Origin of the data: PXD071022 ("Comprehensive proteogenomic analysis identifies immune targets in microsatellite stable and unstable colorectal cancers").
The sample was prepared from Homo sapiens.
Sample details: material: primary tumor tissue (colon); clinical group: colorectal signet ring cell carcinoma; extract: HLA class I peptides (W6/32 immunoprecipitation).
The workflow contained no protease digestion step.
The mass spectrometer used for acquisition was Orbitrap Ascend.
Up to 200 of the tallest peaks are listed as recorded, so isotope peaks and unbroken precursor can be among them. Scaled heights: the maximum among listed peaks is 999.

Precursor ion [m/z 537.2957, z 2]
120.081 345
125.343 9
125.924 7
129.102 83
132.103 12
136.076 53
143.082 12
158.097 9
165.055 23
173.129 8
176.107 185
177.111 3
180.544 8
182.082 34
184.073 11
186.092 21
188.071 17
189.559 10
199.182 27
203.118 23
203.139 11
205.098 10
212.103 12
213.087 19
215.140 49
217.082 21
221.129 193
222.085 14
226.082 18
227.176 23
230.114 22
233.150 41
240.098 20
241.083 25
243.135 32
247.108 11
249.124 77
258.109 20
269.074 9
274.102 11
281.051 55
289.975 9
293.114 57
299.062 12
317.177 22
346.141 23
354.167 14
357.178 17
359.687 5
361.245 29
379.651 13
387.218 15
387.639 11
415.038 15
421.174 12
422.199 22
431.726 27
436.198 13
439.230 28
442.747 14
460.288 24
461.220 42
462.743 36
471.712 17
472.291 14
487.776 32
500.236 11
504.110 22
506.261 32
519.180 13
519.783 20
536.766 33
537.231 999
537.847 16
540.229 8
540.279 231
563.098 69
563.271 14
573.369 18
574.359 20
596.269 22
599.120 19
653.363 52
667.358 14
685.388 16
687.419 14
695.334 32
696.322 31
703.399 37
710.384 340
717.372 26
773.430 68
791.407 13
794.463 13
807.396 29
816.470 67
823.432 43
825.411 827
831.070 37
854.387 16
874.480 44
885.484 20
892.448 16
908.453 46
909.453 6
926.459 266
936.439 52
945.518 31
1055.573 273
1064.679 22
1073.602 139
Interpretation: QELENVKTL
Reliability: probable
Mods: none
Bonds covered: 7 of 8
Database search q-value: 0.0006
From protein: Limb region 1 protein homolog (LMBR1, Q8WVP7)
Neutral mass: 1072.577 Da
Order not shown by the fragments: N5-V6
Ions assigned: 132.10 (y1); 215.14 (y2-H2O); 230.11 (a2); 233.15 (y2); 240.10 (b2-H2O); 241.08 (b2-NH3); 258.11 (b2); 354.17 (b3-NH3); 361.25 (y3); 462.74 (b8-H2O^2); 500.24 (b4); 574.36 (y5); 596.27 (b5-H2O); 685.39 (y6-H2O); 695.33 (b6-H2O); 696.32 (b6-NH3); 703.40 (y6); 823.43 (b7-H2O); 945.52 (y8)